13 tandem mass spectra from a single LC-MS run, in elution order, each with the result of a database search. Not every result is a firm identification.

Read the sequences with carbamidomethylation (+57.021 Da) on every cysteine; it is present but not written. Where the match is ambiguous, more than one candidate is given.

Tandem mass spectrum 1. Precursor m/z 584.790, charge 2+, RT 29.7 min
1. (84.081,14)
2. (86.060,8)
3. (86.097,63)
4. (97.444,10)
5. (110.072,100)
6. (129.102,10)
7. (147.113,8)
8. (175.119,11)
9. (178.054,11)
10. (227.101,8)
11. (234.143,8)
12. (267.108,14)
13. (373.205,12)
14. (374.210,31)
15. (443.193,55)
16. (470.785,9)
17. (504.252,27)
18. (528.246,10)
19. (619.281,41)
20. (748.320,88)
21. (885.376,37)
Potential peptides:
* LGIHEDSQNR | fairly high
Modifications: none
Intensity explained: 78%
Matched peaks: 86.097 imm. L/I; 110.072 imm. H; 175.119 y1; 267.108 int HE; 443.193 y7 2+; 504.252 y4; 528.246 y9 2+; 619.281 y5; 748.320 y6; 885.376 y7

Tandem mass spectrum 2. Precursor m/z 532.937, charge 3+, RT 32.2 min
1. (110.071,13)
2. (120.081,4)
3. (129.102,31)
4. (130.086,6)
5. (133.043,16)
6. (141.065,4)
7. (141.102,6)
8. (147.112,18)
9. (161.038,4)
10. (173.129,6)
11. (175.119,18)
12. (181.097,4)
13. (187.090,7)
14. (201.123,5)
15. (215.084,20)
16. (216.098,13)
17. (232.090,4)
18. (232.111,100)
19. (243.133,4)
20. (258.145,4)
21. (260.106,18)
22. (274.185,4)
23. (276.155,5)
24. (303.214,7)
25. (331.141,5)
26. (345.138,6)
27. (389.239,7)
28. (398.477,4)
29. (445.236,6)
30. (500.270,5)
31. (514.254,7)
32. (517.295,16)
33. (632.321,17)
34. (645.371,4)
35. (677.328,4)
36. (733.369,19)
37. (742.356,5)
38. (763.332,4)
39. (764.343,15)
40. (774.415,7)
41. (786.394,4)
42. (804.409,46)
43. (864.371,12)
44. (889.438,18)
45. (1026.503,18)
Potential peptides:
* ISQEIHDENVEKR | high
Modifications: none
Intensity explained: 23%
Matched peaks: 110.071 imm. H; 173.129 a2; 175.119 y1; 201.123 b2; 303.214 y2; 345.138 int SQE; 645.371 y5; 733.369 y12-H2O 2+; 742.356 y12 2+; 774.415 y6; 889.438 y7; 1026.503 y8

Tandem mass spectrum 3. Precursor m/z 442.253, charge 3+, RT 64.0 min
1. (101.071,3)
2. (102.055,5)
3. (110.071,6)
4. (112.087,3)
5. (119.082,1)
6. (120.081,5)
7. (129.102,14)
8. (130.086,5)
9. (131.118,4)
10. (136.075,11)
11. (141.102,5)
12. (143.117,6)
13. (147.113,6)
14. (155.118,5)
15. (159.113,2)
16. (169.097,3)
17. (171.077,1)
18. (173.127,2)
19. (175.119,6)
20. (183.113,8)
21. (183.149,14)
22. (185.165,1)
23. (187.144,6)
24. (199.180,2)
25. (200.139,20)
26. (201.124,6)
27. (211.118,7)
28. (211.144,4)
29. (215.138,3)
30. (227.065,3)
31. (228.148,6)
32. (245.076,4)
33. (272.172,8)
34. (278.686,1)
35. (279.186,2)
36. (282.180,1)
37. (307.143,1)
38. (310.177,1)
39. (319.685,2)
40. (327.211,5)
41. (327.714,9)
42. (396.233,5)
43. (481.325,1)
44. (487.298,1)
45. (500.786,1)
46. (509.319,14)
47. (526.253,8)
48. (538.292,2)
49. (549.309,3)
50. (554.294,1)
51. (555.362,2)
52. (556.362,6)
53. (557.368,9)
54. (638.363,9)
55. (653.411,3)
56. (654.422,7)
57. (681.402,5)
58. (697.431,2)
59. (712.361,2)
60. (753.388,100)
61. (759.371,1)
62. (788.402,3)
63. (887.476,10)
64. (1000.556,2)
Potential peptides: no confident match

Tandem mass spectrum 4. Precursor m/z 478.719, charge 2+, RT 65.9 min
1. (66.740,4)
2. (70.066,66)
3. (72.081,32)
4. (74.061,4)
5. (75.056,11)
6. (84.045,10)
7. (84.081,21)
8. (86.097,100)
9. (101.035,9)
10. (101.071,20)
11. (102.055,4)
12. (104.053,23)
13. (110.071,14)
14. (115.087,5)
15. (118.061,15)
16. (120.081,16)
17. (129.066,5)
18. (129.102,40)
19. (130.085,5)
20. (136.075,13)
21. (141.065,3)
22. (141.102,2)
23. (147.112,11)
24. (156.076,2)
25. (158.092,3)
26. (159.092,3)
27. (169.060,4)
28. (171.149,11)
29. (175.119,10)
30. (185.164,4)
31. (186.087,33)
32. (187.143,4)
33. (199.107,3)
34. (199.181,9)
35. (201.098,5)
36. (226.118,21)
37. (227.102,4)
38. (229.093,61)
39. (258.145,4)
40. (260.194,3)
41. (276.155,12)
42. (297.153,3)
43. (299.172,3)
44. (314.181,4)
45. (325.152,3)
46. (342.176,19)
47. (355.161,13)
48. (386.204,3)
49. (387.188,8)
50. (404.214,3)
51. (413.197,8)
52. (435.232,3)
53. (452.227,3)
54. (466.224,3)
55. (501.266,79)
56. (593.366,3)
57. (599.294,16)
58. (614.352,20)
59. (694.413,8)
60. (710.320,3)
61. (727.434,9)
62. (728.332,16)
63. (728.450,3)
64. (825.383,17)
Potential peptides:
* MPEFYNR | fairly high
Modifications: none
Intensity explained: 24%
Matched peaks: 70.066 imm. P; 84.045 imm. E-H2O; 102.055 imm. E; 104.053 imm. M; 120.081 imm. F; 136.075 imm. Y; 158.092 y1-NH3; 175.119 y1; 413.197 y6 2+; 452.227 y3; 599.294 y4; 710.320 y5-H2O; 728.332 y5; 825.383 y6

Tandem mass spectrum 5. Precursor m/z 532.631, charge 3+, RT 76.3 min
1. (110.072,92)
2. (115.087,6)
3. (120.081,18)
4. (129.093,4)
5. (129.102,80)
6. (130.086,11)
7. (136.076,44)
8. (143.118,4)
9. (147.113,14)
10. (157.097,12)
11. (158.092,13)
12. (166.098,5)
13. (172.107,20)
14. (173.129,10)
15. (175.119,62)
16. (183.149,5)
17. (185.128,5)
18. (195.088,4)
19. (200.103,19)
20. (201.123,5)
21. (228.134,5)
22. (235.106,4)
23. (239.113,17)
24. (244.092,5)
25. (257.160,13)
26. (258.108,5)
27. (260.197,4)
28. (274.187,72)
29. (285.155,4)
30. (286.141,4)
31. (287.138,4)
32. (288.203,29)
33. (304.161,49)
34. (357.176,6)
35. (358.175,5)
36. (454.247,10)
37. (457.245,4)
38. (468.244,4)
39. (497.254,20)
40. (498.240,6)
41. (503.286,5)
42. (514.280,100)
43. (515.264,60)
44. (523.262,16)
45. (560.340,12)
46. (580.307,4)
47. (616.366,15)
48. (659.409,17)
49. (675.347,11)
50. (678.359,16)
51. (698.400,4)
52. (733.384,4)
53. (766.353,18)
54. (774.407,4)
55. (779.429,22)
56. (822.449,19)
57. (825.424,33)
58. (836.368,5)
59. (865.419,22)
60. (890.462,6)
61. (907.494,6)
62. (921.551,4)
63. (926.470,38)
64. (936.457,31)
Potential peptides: unidentified
A peptide near this m/z would explain some peaks: GVQYLNEIK, 2+, precursor 532.29. Ions: 147.113 y1; 157.097 b2; 260.197 y2; 285.155 b3; 503.286 y4; 616.366 y5; 675.347 b6; 779.429 y6; 907.494 y7

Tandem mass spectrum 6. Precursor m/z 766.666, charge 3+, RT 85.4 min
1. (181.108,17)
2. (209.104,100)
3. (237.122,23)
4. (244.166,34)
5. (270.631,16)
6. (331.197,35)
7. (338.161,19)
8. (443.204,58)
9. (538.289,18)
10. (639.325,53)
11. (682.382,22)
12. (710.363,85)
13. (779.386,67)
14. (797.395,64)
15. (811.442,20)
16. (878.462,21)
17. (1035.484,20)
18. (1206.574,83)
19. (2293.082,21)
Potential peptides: no peptide assigned

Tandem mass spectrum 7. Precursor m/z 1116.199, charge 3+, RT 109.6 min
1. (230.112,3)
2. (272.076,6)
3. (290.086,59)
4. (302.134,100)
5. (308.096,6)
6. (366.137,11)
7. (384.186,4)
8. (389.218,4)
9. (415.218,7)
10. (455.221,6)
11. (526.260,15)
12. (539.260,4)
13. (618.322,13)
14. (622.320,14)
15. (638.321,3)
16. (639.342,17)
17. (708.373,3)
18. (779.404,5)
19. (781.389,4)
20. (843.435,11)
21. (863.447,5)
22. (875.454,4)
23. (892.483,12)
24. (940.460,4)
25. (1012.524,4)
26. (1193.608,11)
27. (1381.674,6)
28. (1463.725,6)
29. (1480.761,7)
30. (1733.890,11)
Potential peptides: not identified

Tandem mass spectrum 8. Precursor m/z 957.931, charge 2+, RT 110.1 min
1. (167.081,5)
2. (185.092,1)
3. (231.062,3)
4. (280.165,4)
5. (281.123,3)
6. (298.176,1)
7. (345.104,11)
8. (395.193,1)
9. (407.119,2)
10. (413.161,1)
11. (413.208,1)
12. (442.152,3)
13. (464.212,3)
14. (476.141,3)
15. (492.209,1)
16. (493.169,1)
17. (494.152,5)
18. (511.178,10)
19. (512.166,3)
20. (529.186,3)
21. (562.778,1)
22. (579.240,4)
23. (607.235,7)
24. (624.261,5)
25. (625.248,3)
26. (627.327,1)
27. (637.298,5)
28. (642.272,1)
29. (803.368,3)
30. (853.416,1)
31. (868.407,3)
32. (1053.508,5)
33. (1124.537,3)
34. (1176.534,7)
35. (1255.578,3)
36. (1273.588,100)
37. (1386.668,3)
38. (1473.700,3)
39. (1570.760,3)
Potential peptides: no peptide assigned

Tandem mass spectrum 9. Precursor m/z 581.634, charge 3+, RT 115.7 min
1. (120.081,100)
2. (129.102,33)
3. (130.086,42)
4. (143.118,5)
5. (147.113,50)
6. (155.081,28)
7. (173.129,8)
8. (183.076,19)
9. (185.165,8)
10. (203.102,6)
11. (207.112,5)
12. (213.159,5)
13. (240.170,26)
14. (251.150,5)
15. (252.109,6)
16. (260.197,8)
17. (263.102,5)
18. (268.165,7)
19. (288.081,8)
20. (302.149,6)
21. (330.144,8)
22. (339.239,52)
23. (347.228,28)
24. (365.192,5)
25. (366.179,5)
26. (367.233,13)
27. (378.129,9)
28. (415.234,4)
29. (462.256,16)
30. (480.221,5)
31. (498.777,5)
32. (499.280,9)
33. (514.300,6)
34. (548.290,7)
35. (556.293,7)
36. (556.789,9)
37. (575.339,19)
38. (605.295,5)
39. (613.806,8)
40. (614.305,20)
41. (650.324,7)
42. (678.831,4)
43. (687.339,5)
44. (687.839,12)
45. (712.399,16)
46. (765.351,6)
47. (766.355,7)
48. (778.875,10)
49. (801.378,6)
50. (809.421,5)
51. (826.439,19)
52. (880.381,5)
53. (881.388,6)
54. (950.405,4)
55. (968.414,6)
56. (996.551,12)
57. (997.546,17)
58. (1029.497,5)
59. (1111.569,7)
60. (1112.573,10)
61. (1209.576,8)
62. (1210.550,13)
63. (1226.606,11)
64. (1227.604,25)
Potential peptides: not identified

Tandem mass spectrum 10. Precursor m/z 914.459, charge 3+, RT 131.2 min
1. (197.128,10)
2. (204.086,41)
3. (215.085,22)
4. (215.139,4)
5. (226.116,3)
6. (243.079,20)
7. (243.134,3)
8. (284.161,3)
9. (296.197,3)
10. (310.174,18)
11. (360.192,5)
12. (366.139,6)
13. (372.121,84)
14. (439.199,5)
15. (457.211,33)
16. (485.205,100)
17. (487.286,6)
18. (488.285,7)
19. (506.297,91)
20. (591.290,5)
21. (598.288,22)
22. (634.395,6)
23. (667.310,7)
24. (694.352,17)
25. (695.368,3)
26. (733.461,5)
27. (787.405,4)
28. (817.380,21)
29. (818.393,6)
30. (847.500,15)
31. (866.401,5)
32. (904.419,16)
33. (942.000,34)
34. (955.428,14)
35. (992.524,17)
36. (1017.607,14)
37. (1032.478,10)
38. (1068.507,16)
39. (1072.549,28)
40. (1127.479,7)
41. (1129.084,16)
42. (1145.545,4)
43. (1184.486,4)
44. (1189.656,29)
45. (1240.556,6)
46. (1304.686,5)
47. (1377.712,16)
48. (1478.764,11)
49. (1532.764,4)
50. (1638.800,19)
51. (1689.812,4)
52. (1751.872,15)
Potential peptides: no peptide assigned

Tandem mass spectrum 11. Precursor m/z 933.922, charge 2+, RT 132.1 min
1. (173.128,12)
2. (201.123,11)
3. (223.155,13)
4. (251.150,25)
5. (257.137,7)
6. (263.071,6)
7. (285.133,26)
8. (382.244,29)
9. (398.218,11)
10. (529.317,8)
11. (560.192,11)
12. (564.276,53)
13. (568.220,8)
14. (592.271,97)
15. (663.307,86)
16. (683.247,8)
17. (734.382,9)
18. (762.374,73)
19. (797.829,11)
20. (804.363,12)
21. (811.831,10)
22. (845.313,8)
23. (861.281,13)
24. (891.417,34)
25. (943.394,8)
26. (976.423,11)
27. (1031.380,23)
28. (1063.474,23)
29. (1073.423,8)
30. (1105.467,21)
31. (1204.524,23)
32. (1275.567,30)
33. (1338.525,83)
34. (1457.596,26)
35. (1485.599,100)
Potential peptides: unknown

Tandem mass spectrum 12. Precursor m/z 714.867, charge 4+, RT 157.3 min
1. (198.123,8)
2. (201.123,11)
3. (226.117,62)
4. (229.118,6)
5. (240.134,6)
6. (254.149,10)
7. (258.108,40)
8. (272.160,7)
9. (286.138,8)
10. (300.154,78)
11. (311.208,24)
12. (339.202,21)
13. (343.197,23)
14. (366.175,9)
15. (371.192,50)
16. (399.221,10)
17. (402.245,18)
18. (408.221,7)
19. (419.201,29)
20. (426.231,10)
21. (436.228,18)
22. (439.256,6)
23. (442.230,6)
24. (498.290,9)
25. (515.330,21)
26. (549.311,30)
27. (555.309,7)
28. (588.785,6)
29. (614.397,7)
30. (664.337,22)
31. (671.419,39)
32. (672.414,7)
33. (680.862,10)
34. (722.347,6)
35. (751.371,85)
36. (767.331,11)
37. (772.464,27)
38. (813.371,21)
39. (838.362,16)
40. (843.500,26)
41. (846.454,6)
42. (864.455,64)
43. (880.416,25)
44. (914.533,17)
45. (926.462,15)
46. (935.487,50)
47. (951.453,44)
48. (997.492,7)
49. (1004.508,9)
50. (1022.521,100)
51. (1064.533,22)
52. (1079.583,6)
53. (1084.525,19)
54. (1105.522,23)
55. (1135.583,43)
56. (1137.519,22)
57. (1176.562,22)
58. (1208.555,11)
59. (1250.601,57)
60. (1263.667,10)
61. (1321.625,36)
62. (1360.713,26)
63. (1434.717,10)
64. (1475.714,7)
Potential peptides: none found

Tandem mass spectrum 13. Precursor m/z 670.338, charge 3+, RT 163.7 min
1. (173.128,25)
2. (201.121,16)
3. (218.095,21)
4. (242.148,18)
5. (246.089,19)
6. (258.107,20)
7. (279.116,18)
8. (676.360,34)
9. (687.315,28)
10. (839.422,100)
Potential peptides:
* NMAEQIIQEIYSQVQSK | fairly high
Modifications: none
Intensity explained: 80%
Matched peaks: 218.095 a2; 242.148 int QI; 246.089 b2; 258.107 int EQ; 676.360 y6; 687.315 b6; 839.422 y7

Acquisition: Enzyme: trypsin. The measurements were made on Q Exactive Plus.